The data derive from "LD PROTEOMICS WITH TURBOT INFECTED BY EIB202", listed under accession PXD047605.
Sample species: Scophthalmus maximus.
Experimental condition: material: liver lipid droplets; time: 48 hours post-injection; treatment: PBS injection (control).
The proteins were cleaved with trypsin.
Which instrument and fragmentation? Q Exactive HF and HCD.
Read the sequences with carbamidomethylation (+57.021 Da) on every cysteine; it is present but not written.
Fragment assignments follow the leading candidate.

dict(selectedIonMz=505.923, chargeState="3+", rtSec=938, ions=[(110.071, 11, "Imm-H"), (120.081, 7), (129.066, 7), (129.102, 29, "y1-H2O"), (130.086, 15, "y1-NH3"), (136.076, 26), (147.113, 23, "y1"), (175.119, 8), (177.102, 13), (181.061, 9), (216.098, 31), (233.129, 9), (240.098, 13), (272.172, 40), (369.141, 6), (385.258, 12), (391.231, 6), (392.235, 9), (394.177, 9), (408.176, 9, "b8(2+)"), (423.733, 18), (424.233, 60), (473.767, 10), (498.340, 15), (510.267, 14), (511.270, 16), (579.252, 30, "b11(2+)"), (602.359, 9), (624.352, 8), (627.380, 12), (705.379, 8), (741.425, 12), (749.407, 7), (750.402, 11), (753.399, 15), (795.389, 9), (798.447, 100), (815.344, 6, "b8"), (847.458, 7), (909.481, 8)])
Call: (-17.03)-QAAAHTDHVQDVLK (strong)
Modifications: cyclisation to pyroglutamate on the N-terminus
Chemical formula: C65H102N20O22
Cleavages seen: 3 of 13
Residues whose order the peaks leave open: Q1-H8, V9-D11, V12-L13